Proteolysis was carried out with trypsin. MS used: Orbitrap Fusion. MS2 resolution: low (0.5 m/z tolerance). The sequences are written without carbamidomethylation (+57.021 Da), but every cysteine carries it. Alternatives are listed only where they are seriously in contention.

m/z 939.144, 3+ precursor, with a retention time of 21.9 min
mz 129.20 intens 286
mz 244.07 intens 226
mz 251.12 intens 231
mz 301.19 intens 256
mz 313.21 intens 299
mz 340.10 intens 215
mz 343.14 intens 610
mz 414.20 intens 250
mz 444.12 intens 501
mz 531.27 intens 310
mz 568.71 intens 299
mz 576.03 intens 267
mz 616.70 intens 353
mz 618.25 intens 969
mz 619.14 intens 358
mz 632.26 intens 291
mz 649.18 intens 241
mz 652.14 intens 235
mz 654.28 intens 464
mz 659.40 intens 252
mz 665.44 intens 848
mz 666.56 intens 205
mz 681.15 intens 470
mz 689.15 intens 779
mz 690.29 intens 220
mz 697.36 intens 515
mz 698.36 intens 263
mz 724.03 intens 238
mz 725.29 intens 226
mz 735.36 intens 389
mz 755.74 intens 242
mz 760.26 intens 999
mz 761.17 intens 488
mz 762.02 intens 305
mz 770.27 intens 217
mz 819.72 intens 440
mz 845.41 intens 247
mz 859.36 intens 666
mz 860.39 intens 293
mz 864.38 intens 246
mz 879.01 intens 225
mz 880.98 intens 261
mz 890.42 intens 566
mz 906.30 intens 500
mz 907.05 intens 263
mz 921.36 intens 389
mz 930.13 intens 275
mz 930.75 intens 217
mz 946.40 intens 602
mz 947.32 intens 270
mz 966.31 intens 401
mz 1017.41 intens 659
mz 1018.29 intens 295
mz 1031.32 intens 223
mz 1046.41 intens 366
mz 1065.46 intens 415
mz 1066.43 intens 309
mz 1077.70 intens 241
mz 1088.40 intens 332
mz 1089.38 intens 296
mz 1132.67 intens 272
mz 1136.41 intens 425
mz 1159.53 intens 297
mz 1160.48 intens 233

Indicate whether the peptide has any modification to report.
No.

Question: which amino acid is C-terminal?
That is arginine (R).

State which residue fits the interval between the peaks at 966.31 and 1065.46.
Delta = 99.15; match: valine (V) (residue mass 99.07).

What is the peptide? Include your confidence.
LAQPNQTNVVASTSSSAAAASVAASSTPAR (confidence 99%)

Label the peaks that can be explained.
| m/z | ion |
|---|---|
| 343.14 | y(3) +PAR |
| 444.12 | y(4) +T |
| 531.27 | y(5) +S |
| 618.25 | y(6) +S |
| 689.15 | y(7) +A |
| 760.26 | y(8) +A |
| 859.36 | y(9) +V |
| 946.40 | y(10) +S |
| 1017.41 | y(11) +A |
| 1088.40 | y(12) +A |
| 1159.53 | y(13) +A |
| 659.40 | y(15)++ +SA |
| 313.21 | b(3) +LAQ |
| 652.14 | b(6) +PNQ |
| 966.31 | b(9) +TNV |
| 1065.46 | b(10) +V |
| 1136.41 | b(11) +A |
| 568.71 | b(11)++ |
| 864.38 | b(18)++ |
| 725.29 | a(7) |
| 619.14 | y(6) iso1 |
| 690.29 | y(7) iso1 |
| 761.17 | y(8) iso1 |
| 860.39 | y(9) iso1 |
| 947.32 | y(10) iso1 |
| 1018.29 | y(11) iso1 |
| 1066.43 | b(10) iso1 |
| 1160.48 | y(13) iso1 |

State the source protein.
Hat-trick, isoform D (htk, Q9VWP5, Drosophila melanogaster), residues 430 to 459.